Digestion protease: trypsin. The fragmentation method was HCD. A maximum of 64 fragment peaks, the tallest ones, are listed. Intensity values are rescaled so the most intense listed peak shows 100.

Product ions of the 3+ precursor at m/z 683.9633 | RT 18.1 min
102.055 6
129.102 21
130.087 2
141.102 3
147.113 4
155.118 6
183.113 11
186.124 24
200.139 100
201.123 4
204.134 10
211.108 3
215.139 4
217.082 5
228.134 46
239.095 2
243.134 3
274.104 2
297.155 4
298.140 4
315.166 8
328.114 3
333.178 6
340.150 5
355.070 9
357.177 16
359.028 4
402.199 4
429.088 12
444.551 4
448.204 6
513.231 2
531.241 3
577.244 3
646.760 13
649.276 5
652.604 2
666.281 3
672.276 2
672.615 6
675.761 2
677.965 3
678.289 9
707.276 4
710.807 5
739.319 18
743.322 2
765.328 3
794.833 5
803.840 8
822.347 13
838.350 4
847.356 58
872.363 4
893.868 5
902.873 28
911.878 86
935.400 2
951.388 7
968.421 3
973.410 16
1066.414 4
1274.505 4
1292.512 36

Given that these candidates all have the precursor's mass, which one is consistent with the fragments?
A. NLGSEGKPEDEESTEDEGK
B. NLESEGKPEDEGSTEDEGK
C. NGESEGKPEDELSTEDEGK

Best fit: B
The counts of b and y ions that match are 10 for A, 20 for B and 8 for C.

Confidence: 99%
Assignments:
- a2, 200.139
- y17++, 911.878
- y16++, 847.356
- b2, 228.134
- y12, 1292.512
- y17-H2O++, 902.873
- y2-H2O, 186.124
- y1-H2O, 129.102
- y14++, 739.319
- b3, 357.177
- y12++, 646.760
- y8, 822.347
- y2, 204.134
- y6, 678.289
- y15++, 803.840
- y3-H2O, 315.166
- y9, 951.388
- Imm-E, 102.055
- y3, 333.178
- y4, 448.204
- y13++, 710.807
- b3-NH3, 340.150
- int ES, 217.082
- y15-H2O++, 794.833
- y16-H2O++, 838.350
- y1, 147.113
- int LE-CO, 215.139
- y10, 1066.414
- int SEGK, 402.199
- y12-H2O, 1274.505
- y5, 577.244
- int LE, 243.134
- b2-NH3, 211.108
- precursor-H2O+++, 677.965
- y18++, 968.421
- y7, 765.328
- int SEG, 274.104
- y1-NH3, 130.087